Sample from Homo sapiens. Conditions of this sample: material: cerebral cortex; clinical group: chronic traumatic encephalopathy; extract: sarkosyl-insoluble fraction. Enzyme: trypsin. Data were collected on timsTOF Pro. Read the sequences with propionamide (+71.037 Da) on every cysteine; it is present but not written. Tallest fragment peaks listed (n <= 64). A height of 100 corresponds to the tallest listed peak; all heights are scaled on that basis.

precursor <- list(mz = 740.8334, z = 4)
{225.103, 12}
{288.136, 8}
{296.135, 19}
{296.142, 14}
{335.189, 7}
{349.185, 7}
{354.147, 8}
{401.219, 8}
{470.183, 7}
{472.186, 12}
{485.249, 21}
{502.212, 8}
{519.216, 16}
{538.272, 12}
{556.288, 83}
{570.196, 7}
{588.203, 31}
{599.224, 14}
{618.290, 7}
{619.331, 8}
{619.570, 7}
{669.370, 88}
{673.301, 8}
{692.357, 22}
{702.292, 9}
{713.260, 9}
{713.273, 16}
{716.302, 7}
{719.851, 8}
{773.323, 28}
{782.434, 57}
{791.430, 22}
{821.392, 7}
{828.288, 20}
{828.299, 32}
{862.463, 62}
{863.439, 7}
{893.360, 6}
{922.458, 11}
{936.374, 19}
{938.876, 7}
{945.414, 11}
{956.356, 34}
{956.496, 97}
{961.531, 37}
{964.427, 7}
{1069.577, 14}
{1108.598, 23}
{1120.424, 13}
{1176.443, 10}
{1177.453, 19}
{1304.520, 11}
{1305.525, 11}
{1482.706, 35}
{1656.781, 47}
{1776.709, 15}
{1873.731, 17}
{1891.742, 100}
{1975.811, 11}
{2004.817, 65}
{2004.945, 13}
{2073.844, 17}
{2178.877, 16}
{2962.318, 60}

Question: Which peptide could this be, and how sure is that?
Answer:
#1 SHACENDQYGKPGGCSDICLLANSHK: 99%

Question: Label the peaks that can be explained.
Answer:
| m/z | ion |
|---|---|
| 288.136 | internal IC |
| 296.135 | b3 |
| 335.189 | y6²⁺ |
| 470.183 | b4 |
| 485.249 | y4 |
| 538.272 | y5-H2O |
| 556.288 | y5 |
| 599.224 | b5 |
| 669.370 | y6 |
| 713.273 | b6 |
| 828.299 | b7 |
| 956.356 | b8 |
| 956.496 | y8 |
| 1069.577 | y9 |
| 1176.443 | b10 |
| 1304.520 | b11 |
| 1305.525 | b11+i |
| 1656.781 | y15 |
| 1776.709 | b16 |
| 1873.731 | b17-H2O |
| 1891.742 | b17 |
| 2004.817 | b18 |
| 2004.945 | y18 |
| 2178.877 | b19 |

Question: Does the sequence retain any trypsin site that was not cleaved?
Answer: None present.

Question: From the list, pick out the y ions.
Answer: y4, y5, y6, y8, y9, y15 and y18.

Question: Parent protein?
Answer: Prolow-density lipoprotein receptor-related protein 1 (LRP1, Q07954), residues 475 to 500.

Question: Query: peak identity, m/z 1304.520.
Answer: m/z 1304.520, ion b11, the first 11 residues (SHACENDQYGK), charge 1+.